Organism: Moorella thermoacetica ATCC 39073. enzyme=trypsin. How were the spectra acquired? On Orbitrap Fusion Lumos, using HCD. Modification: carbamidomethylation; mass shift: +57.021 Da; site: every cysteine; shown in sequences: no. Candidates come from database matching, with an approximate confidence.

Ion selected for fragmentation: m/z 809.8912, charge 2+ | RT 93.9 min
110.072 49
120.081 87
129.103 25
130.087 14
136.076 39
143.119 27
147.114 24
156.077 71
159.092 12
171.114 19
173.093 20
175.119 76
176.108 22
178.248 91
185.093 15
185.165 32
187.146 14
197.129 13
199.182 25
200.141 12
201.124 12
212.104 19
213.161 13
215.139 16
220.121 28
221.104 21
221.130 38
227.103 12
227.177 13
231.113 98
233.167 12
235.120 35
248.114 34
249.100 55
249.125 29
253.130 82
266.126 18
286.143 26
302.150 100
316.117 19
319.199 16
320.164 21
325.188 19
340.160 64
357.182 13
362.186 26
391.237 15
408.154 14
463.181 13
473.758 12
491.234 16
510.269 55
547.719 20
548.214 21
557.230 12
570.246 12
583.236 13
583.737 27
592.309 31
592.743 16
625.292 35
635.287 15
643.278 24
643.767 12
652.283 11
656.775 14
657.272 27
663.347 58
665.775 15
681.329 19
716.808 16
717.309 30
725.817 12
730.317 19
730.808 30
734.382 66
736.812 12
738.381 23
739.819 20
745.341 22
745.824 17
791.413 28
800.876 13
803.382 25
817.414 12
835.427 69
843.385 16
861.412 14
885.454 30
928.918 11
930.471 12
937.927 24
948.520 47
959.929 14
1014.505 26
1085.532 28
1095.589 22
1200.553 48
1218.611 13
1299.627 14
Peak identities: 110.072 (immonium H), 120.081 (immonium F), 156.077 (y1), 221.130 (a2), 231.113 (b2-18), 235.120 (y2-18), 249.125 (b2), 253.130 (y2), 286.143 (int AVD), 302.150 (b3-18), 316.117 (int DAE), 320.164 (b3), 340.160 (y3), 463.181 (int DAEF), 510.269 (y5), 625.292 (y6), 738.381 (y7), 800.876 (parent-18^2), 885.454 (y8), 1014.505 (y9), 1085.532 (y10), 1200.553 (y11), 1299.627 (y12)
Best hit: FTAVDAEFIDGISPH, probability 99%
Formula: C74H107N17O24 | Matched intensity: 36% | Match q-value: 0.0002 | Peptide ends: one end was not made by the enzyme | Order not shown by the fragments: F1-T2, G11-I12